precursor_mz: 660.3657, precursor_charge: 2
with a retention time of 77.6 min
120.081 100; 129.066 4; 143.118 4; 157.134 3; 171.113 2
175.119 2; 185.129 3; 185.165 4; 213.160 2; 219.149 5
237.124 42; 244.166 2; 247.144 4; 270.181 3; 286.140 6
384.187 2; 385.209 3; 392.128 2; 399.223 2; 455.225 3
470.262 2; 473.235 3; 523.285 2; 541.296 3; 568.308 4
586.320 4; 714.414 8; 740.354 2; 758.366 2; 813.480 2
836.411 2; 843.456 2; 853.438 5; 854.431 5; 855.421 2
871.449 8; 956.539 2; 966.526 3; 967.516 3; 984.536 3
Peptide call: LASNSLLDGLVFA (prob. 99%)
Mods: none; Precursor error: +2.7 ppm; Explained intensity: 88%; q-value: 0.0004; Source protein: L-aspartate oxidase (nadB, A0A857DDT2); Protein positions: 383-395; Organism: Dehalobacter restrictus; Precursor neutral mass: 1318.717 Da; Termini: one end was not made by the enzyme
Annotated peaks: immonium F 120.081; int. GL-CO 143.118; a2 157.134; int. GL 171.113; b2 185.129; int. LV-CO 185.165; int. LV 213.160; int. VF-CO 219.149; y2 237.124; a3 244.166; int. VF 247.144; int. GLV 270.181; int. LDG 286.140; int. DGLV 385.209; int. LLDG 399.223; b5-H2O 455.225; b5 473.235; b6-H2O 568.308; b6 586.320; a9 843.456; b9-H2O 853.438; b9-NH3 854.431; b9 871.449; a10 956.539; b10-H2O 966.526; b10-NH3 967.516; b10 984.536

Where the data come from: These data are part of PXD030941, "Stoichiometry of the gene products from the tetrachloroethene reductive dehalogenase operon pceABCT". Sample species: Dehalobacter restrictus. Protease for the digest: trypsin. Run on Orbitrap Exploris 480, fragmented with HCD.